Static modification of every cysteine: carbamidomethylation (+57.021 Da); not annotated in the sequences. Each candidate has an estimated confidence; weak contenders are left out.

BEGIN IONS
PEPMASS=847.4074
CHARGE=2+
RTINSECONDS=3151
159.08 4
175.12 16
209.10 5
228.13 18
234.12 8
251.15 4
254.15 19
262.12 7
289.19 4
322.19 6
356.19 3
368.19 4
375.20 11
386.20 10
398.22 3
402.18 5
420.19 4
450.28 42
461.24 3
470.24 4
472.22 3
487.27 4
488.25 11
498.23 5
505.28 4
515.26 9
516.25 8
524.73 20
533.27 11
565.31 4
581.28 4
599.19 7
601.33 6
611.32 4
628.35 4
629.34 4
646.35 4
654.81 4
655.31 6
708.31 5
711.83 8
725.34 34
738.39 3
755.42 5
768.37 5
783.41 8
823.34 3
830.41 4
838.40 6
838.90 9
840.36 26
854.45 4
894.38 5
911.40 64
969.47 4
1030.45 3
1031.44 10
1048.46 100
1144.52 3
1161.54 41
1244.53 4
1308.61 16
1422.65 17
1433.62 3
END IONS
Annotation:
  175.12 y(1)+ +R
  322.19 y(2)+ +F
  450.28 y(3)+ +K
  565.31 y(4)+ +D
  725.34 y(5)+ +C
  840.36 y(6)+ +D
  911.40 y(7)+ +A
  1048.46 y(8)+ +H
  524.73 y(8)++
  1161.54 y(9)+ +L
  581.28 y(9)++
  1308.61 y(10)+ +F
  654.81 y(10)++
  1422.65 y(11)+ +N
  711.83 y(11)++
  768.37 y(12)++ +I
  159.08 b(2)+ +GT
  386.20 b(4)+ +IN
  533.27 b(5)+ +F
  646.35 b(6)+ +L
  783.41 b(7)+ +H
  854.45 b(8)+ +A
  969.47 b(9)+ +D
  1244.53 b(11)+ +CD
  708.31 y(5)-NH3+
  823.34 y(6)-NH3+
  894.38 y(7)-NH3+
  1030.45 y(8)-H2O+
  1031.44 y(8)-NH3+
  1144.52 y(9)-NH3+
  254.15 b(3)-H2O+
  368.19 b(4)-H2O+
  515.26 b(5)-H2O+
  516.25 b(5)-NH3+
  628.35 b(6)-H2O+
  505.28 a(5)+
  755.42 a(7)+
  838.40 precursor-H2O++
  838.90 precursor-NH3++
  209.10 internal-HA
  228.13 internal-IN
  234.12 internal-NF-CO
  251.15 internal-LH
  262.12 internal-NF
  375.20 internal-INF
  398.22 internal-FLH
  655.31 y(10)++ isotope
Ranked matches:
1. GTINFLHADCDKFR (prob. 99%)
Mods: only the fixed ones; Theoretical neutral mass: 1692.8042 Da; Precursor mass error: -2.3 ppm; Share of listed intensity explained: 89%; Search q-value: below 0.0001; Protein: Endoplasmic reticulum resident protein 44 (ERP44, Q9BS26); Protein positions: 292-305

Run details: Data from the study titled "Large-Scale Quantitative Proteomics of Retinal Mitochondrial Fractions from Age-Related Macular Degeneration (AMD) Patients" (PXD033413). The analysed material came from Homo sapiens. Label-free quantitative proteomics of organelle (mitochondria)-enriched fractions of retinal pigment epithelium from human donor eyes, comparing donors without AMD (Minnesota Grading System stage 1) with donors with early AMD (stage 2). The aim is to find dysregulation of the RPE mitochondrial proteome during the transition from healthy aging to early AMD. Conditions of this sample: material: retinal pigment epithelium, organelle-enriched fraction; clinical group: early AMD (Minnesota Grading System stage 2). Proteins were cut into peptides with trypsin. Run on Orbitrap Fusion Lumos.